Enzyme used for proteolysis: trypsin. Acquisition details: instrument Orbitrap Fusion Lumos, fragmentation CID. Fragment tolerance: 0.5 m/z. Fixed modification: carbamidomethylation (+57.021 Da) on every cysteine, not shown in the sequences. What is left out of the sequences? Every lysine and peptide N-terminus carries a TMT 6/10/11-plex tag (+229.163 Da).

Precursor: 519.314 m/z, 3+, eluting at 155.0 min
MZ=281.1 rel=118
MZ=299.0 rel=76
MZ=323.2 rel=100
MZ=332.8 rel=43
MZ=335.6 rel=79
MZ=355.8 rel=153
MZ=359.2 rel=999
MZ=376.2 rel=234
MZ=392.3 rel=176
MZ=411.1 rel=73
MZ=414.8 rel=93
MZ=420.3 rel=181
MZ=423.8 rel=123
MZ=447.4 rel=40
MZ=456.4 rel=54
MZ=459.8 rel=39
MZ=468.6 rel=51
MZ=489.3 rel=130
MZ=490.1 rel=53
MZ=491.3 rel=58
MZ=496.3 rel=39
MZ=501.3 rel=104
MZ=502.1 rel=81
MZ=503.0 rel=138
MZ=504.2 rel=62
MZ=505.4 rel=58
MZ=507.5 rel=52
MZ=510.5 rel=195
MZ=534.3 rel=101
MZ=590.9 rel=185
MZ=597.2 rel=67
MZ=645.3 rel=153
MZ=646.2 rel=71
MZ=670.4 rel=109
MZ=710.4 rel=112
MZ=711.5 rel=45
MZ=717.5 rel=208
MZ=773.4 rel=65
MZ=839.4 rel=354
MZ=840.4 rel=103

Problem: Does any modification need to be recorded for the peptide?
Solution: The answer is no.

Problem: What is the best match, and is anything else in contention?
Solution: VPNGIEPMLK
How sure: very strong, 99%
Runners-up: nothing close

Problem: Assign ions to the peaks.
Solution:
355.8  b5++
359.2  y4++ or y1-NH3
376.2  y1
414.8  y5-H2O++
420.3  b6++
423.8  y5++
459.8  b7-H2O++
468.6  b7++
489.3  y2
490.1  y2 isotope
534.3  b8++
590.9  b9++
597.2  b4
710.4  b5
711.5  b5 isotope
717.5  y4
839.4  b6
840.4  b6 isotope

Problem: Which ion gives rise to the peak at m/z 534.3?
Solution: The peak at m/z 534.3 is the ion b8++, which here means the first 8 residues (VPNGIEPM), charge 2+.

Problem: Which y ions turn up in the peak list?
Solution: y1, y2, y4 and y5.

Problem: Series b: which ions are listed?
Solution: b4, b5, b6, b7, b8 and b9.